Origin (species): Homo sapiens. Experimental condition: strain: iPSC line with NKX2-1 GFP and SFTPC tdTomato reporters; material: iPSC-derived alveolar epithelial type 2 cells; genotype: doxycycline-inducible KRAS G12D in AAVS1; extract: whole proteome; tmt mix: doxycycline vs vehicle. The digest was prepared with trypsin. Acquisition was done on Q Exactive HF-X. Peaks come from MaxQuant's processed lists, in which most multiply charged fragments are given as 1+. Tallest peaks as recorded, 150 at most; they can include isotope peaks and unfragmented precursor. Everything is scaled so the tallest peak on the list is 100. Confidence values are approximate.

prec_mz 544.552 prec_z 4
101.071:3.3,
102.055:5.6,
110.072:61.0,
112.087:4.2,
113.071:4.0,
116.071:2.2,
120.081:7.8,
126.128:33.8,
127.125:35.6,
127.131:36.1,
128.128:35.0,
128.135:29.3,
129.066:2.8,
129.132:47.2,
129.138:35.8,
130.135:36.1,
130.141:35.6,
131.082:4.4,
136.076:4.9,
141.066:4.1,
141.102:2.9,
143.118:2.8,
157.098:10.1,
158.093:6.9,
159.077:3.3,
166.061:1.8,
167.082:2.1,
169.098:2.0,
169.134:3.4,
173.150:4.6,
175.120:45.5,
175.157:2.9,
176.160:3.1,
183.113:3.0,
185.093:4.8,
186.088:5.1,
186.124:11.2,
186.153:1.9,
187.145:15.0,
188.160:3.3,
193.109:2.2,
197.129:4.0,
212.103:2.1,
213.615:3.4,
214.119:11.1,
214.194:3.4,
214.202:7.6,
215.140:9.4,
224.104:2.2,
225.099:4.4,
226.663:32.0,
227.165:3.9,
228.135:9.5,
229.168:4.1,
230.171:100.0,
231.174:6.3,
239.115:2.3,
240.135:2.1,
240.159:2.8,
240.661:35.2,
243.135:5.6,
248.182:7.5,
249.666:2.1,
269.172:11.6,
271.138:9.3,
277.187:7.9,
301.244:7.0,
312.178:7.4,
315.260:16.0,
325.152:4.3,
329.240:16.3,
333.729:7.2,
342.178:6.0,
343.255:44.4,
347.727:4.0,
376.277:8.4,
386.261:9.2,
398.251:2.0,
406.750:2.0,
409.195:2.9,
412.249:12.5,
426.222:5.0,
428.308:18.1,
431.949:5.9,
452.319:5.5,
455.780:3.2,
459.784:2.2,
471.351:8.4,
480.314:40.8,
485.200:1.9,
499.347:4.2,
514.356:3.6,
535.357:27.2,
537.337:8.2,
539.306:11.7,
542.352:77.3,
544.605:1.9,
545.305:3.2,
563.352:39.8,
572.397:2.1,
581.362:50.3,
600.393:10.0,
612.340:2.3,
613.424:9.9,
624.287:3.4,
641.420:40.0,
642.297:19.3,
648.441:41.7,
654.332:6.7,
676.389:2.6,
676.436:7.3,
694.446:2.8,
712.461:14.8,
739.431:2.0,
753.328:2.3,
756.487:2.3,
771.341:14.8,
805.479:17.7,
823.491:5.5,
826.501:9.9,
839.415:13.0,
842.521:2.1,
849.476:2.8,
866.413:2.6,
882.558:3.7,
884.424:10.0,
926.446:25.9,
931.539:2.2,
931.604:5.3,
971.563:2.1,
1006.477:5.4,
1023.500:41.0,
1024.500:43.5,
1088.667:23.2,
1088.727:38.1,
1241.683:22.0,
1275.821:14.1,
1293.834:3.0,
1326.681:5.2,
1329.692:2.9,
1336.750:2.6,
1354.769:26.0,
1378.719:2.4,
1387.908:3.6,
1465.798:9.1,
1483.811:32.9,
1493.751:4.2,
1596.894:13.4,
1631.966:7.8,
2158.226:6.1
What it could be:
  (tmt)-VVNVANVGAVPSGQDNIHR (confidence 98%)
Chemical formula: C90[13C]4H156N29[15N]O29
Theoretical neutral mass: 2174.1759 Da
Explained intensity: 48%
Bonds covered: 13 of 18
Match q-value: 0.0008
Taxon: Homo sapiens
Measured neutral mass: 2174.179 Da
Residues the ladder does not order: V7-V10, G13-Q14, N16-I17
Peak assignments:
101.071	Imm-Q
110.072	Imm-H
112.087	Imm-R-NH3
126.128	reporter
127.125	reporter
127.131	reporter
128.128	reporter
128.135	reporter
129.132	reporter
129.138	reporter
130.135	reporter
130.141	reporter
158.093	y1-NH3
175.120	y1
228.135	VGA internal
230.171	cleaved tag
231.174	cleaved tag isotope
301.244	a1
312.178	y2
329.240	b1
342.178	ANVG internal
428.308	b2
485.200	PSGQD internal
514.356	a3
539.306	y4
542.352	b3
613.424	a4
641.420	b4
654.332	y5
694.446	b5-H2O
712.461	b5
826.501	b6
839.415	y7
926.446	y8
1006.477	y9-NH3
1023.500	y9
1024.500	y9 isotope